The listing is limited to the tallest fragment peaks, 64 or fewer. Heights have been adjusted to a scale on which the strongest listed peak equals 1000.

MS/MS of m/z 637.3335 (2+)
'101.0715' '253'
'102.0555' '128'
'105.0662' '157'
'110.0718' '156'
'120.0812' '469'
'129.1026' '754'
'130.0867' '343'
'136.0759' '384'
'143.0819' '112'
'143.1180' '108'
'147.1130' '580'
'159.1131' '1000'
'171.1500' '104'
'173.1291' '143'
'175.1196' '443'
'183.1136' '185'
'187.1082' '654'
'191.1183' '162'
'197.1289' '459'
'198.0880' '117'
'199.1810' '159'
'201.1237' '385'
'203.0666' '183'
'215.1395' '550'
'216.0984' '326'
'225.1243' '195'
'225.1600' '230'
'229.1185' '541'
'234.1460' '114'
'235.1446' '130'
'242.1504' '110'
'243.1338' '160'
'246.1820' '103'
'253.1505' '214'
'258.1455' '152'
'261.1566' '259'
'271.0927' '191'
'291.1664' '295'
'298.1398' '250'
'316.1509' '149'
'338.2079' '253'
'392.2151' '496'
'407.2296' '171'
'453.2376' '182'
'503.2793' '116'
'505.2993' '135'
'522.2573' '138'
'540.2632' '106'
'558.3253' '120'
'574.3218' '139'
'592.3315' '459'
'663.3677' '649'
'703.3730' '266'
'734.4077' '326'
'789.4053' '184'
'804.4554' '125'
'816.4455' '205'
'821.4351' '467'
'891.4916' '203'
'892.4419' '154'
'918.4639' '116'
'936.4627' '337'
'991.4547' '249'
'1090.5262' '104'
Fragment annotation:
Q immonium 101.0715
y1-H2O 129.1026
y1-NH3 130.0867
y1 147.1130
a2 197.1289
b2 225.1243
y2 234.1460
y3 291.1664
int(LDS-H2O) 298.1398
int(LDS) 316.1509
b3 338.2079
y4 392.2151
b4 453.2376
y5 505.2993
b5-H2O 522.2573
b5 540.2632
y6-H2O 574.3218
y6 592.3315
y7 663.3677
y8 734.4077
y9 821.4351
y10-H2O 918.4639
y10 936.4627
Best hit: (pyro)-QILDSAASLTGSK 0.99
Modifications: cyclisation to pyroglutamate on the N-terminus | Monoisotopic mass: 1272.6561 Da | Backbone bonds with an ion: 11 of 12 | Protein match: Proliferation marker protein Ki-67 (MKI67, P46013) | Taxon: Homo sapiens | Precursor neutral mass: 1272.652 Da

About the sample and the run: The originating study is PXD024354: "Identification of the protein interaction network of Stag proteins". The sample originates from Homo sapiens. Sample conditions: strain: HCT116 RAD21-mAID-mClover OsTIR1; material: chromatin-bound protein immunoprecipitate. The digesting enzyme was trypsin. Data were collected on Q Exactive. Processing: isotope clusters collapsed and converted to charge 1; other peaks left as measured.